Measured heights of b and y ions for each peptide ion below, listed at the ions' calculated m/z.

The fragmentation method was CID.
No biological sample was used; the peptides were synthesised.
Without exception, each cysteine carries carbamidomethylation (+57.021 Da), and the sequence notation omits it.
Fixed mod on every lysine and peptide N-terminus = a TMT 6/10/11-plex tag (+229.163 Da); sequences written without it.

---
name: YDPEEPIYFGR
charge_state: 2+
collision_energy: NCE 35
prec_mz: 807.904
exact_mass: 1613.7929
x: [393.234,508.260,542.272,734.356,752.409,863.398,881.452,1073.535,1107.547,1222.574,1236.599,1383.667,1440.688]
abundance: [80,909,20,80,230,180,100,50,999,50,30,10,10]
ion: ["b1","b2","y4","b4","y6","b5","y7","b7","y9","y10","b8","b9","b10"]

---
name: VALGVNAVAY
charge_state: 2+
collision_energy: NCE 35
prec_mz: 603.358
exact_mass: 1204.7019
x: [253.118,352.187,513.360,537.267,669.450,854.530,953.598,1024.635]
abundance: [60,10,999,10,20,60,130,10]
ion: ["y2","y3","b3","y5","b5","b7","b8","b9"]

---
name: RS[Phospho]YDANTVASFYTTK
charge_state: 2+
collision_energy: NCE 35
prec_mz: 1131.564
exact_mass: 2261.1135
x: [376.276,386.271,477.323,523.790,553.270,559.247,573.324,578.371,608.782,644.300,687.816,716.333,741.434,761.350,773.901,831.360,842.882,855.433,888.503,893.406,902.397,943.930,975.535,1016.440,1046.572,1117.488,1145.640,1216.556,1246.688,1287.593,1360.731,1374.625,1431.768,1521.694,1546.795,1684.757,1709.858,1785.805,1876.857,1886.852]
abundance: [380,70,110,20,20,10,30,130,20,40,20,80,240,30,30,649,60,10,160,50,130,210,360,160,949,80,180,80,140,110,120,30,999,70,120,40,70,20,30,20]
ion: ["y1","b1","y2","y7++","b2","b7++","y8++","y3","b8++","b9++","b10++","b3","y4","b11++","y12++","b4","b12++","y13++","y5","b13++","b5","b14++","y6","b6","y7","b7","y8","b8","y9","b9","y10","b10","y11","b11","y12","b12","y13","b13","y14","b14"]

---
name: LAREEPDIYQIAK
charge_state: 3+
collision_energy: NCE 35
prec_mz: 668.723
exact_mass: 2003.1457
x: [280.702,343.254,350.221,376.276,414.291,426.263,447.313,463.269,482.805,520.782,560.397,570.393,577.324,588.845,653.366,658.856,688.456,699.435,717.888,722.885,779.427,795.938,814.946,828.478,831.457,851.519,925.530,964.603,1040.557,1153.641,1176.683,1316.705]
abundance: [14,82,68,438,164,27,465,41,41,999,424,465,137,110,192,192,137,68,27,794,274,14,192,82,82,96,370,315,55,41,68,27]
ion: ["y3++","b1","b4++","y1","b2","y5++","y2","b6++","y6++","b7++","y3","b3","b8++","y8++","y9++","b9++","y4","b4","y10++","b10++","b11++","y11++","b12++","b5","y12++","y5","b6","y6","b7","b8","y8","b9"]

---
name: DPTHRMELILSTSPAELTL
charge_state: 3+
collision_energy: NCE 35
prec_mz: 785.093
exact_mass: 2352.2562
x: [233.150,345.197,346.234,548.774,605.316,643.366,661.858,680.357,718.400,730.398,761.916,812.440,831.446,837.461,855.956,918.478,940.001,1004.522,1031.562,1061.064,1111.588]
abundance: [29,59,29,15,59,147,279,15,558,73,73,176,15,59,367,59,308,999,44,778,29]
ion: ["y2","b1","y3","b7++","b8++","y6","b9++","b4","b10++","y7","b11++","b12++","y8","y15++","b13++","y9","b15++","b16++","y10","b17++","b18++"]

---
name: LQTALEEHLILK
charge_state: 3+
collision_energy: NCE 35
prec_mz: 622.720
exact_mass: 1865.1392
x: [376.276,426.797,471.313,489.360,491.318,555.840,572.361,576.317,602.444,612.382,632.859,643.398,689.401,715.528,745.943,756.482,852.587,885.524,1014.567]
abundance: [220,50,20,509,50,10,10,999,669,10,470,60,420,270,150,80,20,170,310]
ion: ["y1","y5++","b2","y2","y6++","y7++","b3","b8++","y3","y8++","b9++","b4","b10++","y4","b11++","b5","y5","b6","b7"]

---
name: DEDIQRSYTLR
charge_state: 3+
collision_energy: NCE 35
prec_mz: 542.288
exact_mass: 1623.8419
x: [175.119,288.203,345.197,389.251,398.227,462.257,474.240,493.759,518.799,552.314,576.312,589.267,618.807,639.346,640.833,669.330,702.351,725.872,830.409]
abundance: [60,10,80,40,20,20,100,60,999,40,90,889,60,130,150,190,80,290,20]
ion: ["y1","y2","b1","y3","y6++","y7++","b2","b6++","y8++","y4","y9++","b3","b8++","y5","y10++","b9++","b4","b10++","b5"]

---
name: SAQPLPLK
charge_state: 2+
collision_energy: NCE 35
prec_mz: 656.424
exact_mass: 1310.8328
x: [317.202,376.276,388.239,489.360,498.326,516.298,586.413,613.351,699.497,726.435,796.549,823.488,924.608,936.572,995.645]
abundance: [100,210,230,60,30,949,839,70,100,430,999,10,30,100,100]
ion: ["b1","y1","b2","y2","y7++","b3","y3","b4","y4","b5","y5","b6","y6","b7","y7"]

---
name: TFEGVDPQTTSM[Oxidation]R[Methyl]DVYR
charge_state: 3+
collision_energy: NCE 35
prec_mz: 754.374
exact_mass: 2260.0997
x: [331.218,437.251,478.286,552.278,607.329,664.350,692.338,722.394,763.419,827.896,878.446,912.935,962.470,965.952,1044.001]
abundance: [20,110,10,20,50,30,719,10,30,40,999,130,20,30,30]
ion: ["b1","y3","b2","y4","b3","b4","y11++","y5","b5","y14++","b6","b14++","b15++","y16++","b16++"]

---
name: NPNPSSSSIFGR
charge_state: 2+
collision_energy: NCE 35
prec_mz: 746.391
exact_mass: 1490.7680
x: [344.213,379.209,441.266,469.241,492.293,555.309,574.788,579.325,652.362,666.357,739.394,753.389,826.426,840.421,913.458,937.474,1000.490,1051.517,1113.574,1148.569,1260.642,1317.664]
abundance: [500,30,40,20,20,280,30,10,20,70,30,30,30,40,30,440,60,50,100,999,20,80]
ion: ["b1","y3","b2","y9++","y4","b3","y11++","y5","b4","y6","b5","y7","b6","y8","b7","y9","b8","y10","b9","y11","b10","b11"]